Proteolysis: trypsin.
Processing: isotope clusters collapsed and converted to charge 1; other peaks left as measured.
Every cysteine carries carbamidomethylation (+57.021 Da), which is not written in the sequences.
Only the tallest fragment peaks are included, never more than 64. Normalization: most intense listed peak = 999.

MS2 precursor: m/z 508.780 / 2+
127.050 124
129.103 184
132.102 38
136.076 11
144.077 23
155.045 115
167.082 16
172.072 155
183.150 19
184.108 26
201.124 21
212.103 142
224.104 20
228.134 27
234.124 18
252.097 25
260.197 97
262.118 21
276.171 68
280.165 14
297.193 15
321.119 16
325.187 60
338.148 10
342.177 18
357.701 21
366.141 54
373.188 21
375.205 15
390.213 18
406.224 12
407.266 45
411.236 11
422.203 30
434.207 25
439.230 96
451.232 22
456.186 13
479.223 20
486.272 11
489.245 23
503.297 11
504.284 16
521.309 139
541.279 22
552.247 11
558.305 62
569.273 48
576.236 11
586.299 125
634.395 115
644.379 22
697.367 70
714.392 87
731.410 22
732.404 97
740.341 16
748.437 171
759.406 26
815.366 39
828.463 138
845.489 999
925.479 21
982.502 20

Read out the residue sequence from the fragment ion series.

Precursor at m/z 508.780 and 2+, hence neutral mass 1015.545 Da.

The y ions, taken from the C-terminus, build up from water plus a proton (19.018):
y1 132.102: +113.084 = L/I
y2 260.197: +128.095 = K
y3 407.266: +147.069 = F
y4 521.309: +114.043 = N
y5 634.395: +113.086 = L/I
y6 748.437: +114.042 = N
y7 845.489: +97.052 = P
MH+ exceeds the last y ion by 171.06, corresponding to a gap that may be G + N (this step gives no order)

Together the steps give <gap 171.06>PNLNFKL, with each open stretch written as its mass. Read L as L or I.

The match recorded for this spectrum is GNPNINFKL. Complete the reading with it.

- GN: calculated 171.064, observed 171.06
The whole peptide comes to 1015.545 Da, against 1015.545 measured.

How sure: 99%
Fragment ions:
- 132.102: y1
- 144.077: a2
- 155.045: b2-17
- 172.072: b2
- 184.108: internal NP-28
- 212.103: internal NP
- 228.134: internal NI
- 234.124: internal NF-28
- 252.097: b3-17
- 260.197: y2
- 262.118: internal NF
- 276.171: internal FK
- 325.187: internal PNI
- 342.177: internal NIN
- 366.141: b4-17
- 375.205: internal INF
- 390.213: internal NFK
- 407.266: y3
- 439.230: internal NPNI
- 479.223: b5-17
- 489.245: internal NINF
- 503.297: y4-18
- 504.284: y4-17
- 521.309: y4
- 586.299: internal PNINF
- 634.395: y5
- 714.392: internal PNINFK
- 731.410: y6-17
- 740.341: b7-17
- 748.437: y6
- 828.463: y7-17
- 845.489: y7